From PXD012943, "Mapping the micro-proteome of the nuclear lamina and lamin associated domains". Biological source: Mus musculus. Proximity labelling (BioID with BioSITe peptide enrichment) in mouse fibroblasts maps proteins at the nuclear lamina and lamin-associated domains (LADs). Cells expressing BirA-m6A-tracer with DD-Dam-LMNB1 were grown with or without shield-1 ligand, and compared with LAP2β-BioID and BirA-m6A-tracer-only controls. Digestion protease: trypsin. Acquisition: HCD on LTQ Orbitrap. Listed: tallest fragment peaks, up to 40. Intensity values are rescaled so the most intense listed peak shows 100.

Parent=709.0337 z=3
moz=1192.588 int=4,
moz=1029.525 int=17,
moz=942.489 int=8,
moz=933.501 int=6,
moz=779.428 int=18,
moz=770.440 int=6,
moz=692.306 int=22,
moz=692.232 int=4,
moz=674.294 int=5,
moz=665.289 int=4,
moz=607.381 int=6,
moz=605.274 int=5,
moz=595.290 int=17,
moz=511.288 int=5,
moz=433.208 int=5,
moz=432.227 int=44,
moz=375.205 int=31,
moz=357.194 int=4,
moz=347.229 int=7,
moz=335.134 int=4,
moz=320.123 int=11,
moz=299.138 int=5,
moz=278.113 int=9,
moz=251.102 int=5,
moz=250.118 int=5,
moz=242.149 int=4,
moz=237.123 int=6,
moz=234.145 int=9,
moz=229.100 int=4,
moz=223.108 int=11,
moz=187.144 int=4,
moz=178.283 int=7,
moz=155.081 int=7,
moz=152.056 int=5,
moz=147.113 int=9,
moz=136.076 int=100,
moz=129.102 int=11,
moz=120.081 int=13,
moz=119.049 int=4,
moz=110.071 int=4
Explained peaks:
y1 +K	147.113
y2 +S	234.145
y3 +L	347.229
y5 +FL	607.381
y7 +GD	779.428
y8 +Y	942.489
y9 +S	1029.525
y10 +Y	1192.588
b2 +LQ	242.149
b7	770.440
b8 +Y	933.501
y1-H2O	129.102
int. YS-CO	223.108
int. YS	251.102
int. GDF	320.123
int. GDFL	433.208
imm F	120.081
imm Y	136.076
Peptide: LQKDLATYYSYGDFLLSK - secure
PTMs: none
Calculated monoisotopic mass: 2124.0779 Da
Error: +0.6 ppm
Intensity explained: 55%
Backbone bonds with an ion: 10 of 17
Species: Mus musculus